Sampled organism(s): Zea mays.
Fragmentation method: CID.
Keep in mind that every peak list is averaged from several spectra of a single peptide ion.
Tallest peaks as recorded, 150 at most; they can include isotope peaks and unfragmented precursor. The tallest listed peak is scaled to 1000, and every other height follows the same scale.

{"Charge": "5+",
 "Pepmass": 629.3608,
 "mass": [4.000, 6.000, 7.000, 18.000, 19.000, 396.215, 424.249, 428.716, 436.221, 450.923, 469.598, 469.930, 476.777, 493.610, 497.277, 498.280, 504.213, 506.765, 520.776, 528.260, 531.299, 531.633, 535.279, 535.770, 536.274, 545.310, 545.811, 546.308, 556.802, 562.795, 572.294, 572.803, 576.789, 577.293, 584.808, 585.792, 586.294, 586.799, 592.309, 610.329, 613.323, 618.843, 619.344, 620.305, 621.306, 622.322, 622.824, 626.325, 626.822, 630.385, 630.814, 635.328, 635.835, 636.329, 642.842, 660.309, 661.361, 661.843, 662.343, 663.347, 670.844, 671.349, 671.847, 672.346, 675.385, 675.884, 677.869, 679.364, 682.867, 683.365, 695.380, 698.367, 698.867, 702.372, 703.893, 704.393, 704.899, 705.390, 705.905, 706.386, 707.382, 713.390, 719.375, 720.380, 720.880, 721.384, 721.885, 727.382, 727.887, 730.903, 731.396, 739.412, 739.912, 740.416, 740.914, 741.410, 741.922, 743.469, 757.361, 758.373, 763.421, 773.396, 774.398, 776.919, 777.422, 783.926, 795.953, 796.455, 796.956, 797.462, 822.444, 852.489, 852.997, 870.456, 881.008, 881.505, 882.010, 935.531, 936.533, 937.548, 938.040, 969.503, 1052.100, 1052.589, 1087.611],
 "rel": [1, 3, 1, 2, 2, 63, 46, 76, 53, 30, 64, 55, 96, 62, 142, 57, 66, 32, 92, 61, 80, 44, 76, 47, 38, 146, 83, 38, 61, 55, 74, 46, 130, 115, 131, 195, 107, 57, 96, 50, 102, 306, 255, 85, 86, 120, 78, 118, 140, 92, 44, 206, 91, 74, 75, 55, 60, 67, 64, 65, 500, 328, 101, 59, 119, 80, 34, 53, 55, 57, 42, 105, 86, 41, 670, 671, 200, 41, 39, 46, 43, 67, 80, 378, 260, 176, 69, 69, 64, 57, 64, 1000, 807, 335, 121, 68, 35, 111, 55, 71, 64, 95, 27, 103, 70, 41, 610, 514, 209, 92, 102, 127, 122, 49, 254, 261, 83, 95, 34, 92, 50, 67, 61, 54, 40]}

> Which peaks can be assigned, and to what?
ion	m/z
y13^2	739.412
y13^2 13C	739.912
y12^2 13C	704.393
y12^2	703.893
y14^2	795.953
y14^2 13C	796.455
b16^2	720.380
y13^2 13C2	740.416
y10^2	618.843
y16^2 13C	881.505
b16^2 13C	720.880
y10^2 13C	619.344
y16^2	881.008
y14^2 13C2	796.956
b14^2	635.328
y12^2 13C2	704.899
b16^2 13C2	721.384
y9^2	545.310
y4	497.277
b14-H2O^2 13C	626.822
b13^2	584.808
y15^2	852.489
y15^2 13C	852.997
y13^2 13C3	740.914
y11^2	675.385
b14-H2O^2	626.325
b17^2	776.919
y7-NH3	822.444
y8^2	476.777
y8-NH3	935.531
y17^2	937.548
b11^2	520.776
y14^2 13C3	797.462
b14^2 13C	635.835
y9^2 13C	545.811
y16^2 13C2	882.010
y11^2 13C	675.884
b8	719.375
b9^2	428.716
b14^2 13C2	636.329
b17^2 13C	777.422
b16^2 13C3	721.885
b10	969.503
y13-NH3^2 13C	731.396
y12^3	469.598
internal-PGGIA	396.215
y20^2	1052.100
y4 13C	498.280
b15-H2O^2 13C	683.365
y13-NH3^2	730.903
y12^3 13C	469.930
b15-H2O^2	682.867
y20^2 13C	1052.589
y17^2 13C	938.040
y10-NH3^2	610.329
b5	424.249
y12-NH3^2	695.380
y12^2 13C3	705.390
y21^2	1087.611
y9^2 13C2	546.308
y8-NH3 13C	936.533

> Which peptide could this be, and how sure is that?
VPGGIASHHIAAGTLGILAGLFHLSVRPPQR 0.99